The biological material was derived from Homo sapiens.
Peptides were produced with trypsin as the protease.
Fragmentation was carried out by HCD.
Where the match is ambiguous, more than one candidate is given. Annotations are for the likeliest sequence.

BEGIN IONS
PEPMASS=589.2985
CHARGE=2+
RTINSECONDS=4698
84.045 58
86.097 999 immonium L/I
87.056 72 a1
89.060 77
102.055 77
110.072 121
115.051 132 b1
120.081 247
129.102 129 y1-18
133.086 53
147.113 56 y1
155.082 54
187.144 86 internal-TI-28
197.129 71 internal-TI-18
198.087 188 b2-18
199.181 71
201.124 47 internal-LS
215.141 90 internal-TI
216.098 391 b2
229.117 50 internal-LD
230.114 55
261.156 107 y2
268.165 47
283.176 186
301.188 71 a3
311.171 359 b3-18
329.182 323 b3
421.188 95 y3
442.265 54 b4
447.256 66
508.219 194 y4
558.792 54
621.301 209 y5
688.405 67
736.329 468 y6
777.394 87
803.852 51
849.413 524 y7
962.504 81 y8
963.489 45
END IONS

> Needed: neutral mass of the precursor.
The value is 1176.582 Da, the product of (m/z − 1.00728) and 2.

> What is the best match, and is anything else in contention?
(+43.01)-ATILDLSC(+57.02)NK
Estimated confidence: firm
Close rivals: none

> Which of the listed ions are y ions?
y1, y2, y3, y4, y5, y6, y7 and y8.

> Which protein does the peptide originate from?
Leucine-rich repeat-containing protein 59 (LRRC59, Q96AG4), residues 41 to 50.